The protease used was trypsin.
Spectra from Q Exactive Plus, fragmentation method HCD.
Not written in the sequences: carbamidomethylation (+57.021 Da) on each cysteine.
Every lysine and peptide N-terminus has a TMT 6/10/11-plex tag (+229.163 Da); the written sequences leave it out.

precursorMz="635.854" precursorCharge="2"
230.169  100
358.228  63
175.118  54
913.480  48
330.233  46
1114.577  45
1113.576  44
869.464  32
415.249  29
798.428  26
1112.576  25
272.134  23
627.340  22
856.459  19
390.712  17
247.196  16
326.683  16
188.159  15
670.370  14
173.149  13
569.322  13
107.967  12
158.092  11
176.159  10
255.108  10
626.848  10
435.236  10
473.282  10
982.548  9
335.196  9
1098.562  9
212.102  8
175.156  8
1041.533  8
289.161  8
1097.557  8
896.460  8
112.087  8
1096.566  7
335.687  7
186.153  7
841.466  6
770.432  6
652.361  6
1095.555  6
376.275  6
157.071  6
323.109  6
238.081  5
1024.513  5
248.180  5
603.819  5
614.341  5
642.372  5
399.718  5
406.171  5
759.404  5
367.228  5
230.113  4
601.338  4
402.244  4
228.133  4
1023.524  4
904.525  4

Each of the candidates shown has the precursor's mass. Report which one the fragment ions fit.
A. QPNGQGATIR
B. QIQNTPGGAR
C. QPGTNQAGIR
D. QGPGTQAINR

The answer is QGPGTQAINR, option D. Matching the b and y ions to the spectrum gives 4 for A, 3 for B, 4 for C and 15 for D.

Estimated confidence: high
Fragment ions: {"175.12": "y1 +R", "289.16": "y2 +N", "402.24": "y3 +I", "473.28": "y4 +A", "601.34": "y5 +Q", "759.40": "y7 +GT", "856.46": "y8 +P", "913.48": "y9 +G", "358.23": "b1 +Q", "415.25": "b2 +G", "569.32": "b4 +PG", "670.37": "b5 +T", "798.43": "b6 +Q", "869.46": "b7 +A", "982.55": "b8 +I", "158.09": "y1-NH3", "272.13": "y2-NH3", "896.46": "y9-NH3", "652.36": "b5-H2O", "330.23": "a1", "642.37": "a5", "770.43": "a6", "841.47": "a7", "626.85": "p-H2O 2+", "627.34": "p-NH3 2+", "212.10": "internal GPG", "228.13": "internal IN", "230.11": "internal TQ", "112.09": "Imm-R-NH3", "230.17": "cleaved tag"}